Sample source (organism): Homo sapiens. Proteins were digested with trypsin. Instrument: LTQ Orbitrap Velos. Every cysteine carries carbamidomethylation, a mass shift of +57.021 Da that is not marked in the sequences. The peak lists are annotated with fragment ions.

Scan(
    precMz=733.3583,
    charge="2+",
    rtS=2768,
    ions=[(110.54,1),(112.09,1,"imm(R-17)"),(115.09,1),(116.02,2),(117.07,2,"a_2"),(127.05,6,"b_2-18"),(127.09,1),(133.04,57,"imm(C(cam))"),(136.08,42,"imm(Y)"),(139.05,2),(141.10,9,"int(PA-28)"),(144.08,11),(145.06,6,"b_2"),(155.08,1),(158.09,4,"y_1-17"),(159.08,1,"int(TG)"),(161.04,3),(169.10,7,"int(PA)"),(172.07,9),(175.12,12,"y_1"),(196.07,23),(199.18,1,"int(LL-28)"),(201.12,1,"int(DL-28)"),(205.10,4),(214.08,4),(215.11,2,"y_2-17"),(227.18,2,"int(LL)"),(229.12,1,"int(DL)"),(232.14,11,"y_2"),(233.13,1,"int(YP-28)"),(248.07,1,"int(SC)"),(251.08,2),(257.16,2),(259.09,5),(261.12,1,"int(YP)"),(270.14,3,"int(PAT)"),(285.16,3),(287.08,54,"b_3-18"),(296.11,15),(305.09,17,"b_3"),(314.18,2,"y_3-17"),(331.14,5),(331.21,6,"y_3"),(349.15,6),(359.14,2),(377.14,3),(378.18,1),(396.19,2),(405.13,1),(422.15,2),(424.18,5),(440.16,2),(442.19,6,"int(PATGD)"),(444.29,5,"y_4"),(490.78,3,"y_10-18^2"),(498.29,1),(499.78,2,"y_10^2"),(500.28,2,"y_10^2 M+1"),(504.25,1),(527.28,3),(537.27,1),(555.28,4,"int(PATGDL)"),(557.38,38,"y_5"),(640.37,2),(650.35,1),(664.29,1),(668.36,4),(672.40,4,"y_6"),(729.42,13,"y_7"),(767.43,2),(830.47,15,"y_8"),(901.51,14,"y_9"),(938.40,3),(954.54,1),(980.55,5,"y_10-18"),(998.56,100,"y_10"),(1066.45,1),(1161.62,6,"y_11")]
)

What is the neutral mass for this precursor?
With 1.00728 as the proton mass, (m/z − 1.00728) × 2 = 1464.702 Da.

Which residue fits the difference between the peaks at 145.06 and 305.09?
The distance between the peaks is 160.03, which fits the residue mass of cysteine (C) with carbamidomethylation, 160.03.

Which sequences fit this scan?
GSCYPATGDLLVGR - 0.99